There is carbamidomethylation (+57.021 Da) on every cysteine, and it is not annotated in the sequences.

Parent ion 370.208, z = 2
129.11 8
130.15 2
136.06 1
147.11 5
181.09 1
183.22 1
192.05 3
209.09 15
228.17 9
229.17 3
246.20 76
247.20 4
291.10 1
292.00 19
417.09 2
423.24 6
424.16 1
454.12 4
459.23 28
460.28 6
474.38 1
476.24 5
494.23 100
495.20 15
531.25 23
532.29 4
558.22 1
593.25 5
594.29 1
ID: AHGLDVK (confidence 0.98)
Chemical formula: C32H54N10O10; Theoretical neutral mass: 738.4024 Da; Bond coverage: 3 of 6; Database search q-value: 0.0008; From protein: Schlafen group 3-like DNA/RNA helicase domain-containing protein (Bd2676, Q6MJU2); Position in protein: 522-528; Neutral mass: 738.401 Da
Peak labels: 147.11 -> y1+, 246.20 -> y2+, 531.25 -> y5+, 209.09 -> b2+, 494.23 -> b5+, 593.25 -> b6+, 129.11 -> y1-H2O+, 228.17 -> y2-H2O+, 192.05 -> b2-NH3+, 476.24 -> b5-H2O+, 181.09 -> a2+, 495.20 -> b5+ iso1, 532.29 -> y5+ iso1, 594.29 -> b6+ iso1

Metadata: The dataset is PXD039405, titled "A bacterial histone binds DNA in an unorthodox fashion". Experimental condition: organism: Bdellovibrio bacteriovorus; material: cells; extract: sucrose gradient top fraction (soluble cytosolic proteins); method: LTQ Orbitrap Velos, CID, 120 min stepped gradient. Digestion was done with trypsin. Fragmentation = CID. Fragment masses are of low resolution, good to about 0.5 m/z.